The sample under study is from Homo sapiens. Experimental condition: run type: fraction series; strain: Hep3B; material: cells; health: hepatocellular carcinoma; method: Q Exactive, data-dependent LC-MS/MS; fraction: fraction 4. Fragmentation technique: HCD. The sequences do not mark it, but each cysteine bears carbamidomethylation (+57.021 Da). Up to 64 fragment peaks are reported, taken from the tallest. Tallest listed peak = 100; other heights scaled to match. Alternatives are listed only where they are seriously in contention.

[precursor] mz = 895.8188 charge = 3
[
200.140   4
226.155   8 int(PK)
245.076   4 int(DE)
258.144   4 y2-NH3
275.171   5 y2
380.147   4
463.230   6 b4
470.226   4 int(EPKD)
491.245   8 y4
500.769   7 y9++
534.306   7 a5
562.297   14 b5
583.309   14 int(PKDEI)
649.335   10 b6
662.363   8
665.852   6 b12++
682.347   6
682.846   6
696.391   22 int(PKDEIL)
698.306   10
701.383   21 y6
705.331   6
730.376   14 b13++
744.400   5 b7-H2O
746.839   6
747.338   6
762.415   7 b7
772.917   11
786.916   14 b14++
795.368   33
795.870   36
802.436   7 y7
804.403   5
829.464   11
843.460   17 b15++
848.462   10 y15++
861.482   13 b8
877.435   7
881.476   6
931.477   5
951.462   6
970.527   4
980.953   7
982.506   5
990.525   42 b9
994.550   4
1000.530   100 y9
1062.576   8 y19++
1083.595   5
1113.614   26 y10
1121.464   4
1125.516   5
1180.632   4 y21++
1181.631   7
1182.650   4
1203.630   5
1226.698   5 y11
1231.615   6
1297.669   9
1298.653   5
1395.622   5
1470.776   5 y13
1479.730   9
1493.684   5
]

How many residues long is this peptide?
The peptide is 24 residues long.

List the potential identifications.
- LPDHVSIVEPKDEILPTTPISEQK | 0.99

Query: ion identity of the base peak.
m/z 1000.530 is labelled y9, which refers to the last 9 residues (PTTPISEQK), charge 1+.

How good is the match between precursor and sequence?
We calculate m/z 895.8164, so the error is +2.7 ppm.